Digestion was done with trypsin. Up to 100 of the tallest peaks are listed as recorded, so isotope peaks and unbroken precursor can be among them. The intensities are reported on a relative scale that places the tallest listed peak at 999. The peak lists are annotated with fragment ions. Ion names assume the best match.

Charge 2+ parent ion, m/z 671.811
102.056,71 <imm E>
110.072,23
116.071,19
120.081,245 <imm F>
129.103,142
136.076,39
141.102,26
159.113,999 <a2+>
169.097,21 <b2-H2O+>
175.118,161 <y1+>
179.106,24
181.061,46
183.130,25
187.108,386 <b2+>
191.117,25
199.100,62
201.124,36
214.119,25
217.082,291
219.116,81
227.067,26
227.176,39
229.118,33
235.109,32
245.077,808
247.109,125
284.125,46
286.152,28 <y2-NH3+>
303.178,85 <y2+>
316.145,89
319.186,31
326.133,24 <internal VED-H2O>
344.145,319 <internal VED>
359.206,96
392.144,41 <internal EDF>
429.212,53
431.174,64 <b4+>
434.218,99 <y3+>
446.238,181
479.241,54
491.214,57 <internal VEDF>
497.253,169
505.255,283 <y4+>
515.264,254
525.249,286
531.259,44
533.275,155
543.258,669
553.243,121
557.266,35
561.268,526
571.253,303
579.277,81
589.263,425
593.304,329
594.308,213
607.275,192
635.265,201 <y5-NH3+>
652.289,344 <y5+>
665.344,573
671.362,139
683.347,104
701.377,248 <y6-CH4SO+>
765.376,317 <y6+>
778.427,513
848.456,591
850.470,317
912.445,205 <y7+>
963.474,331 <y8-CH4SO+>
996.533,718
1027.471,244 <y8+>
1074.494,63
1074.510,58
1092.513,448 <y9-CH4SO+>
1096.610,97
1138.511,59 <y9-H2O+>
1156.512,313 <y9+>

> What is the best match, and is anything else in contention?
- SVEDFLM(ox)AMQR, probability 99%

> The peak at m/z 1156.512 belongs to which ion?
m/z 1156.512, ion y9+, the last 9 residues (EDFLMAMQR), charge 1+.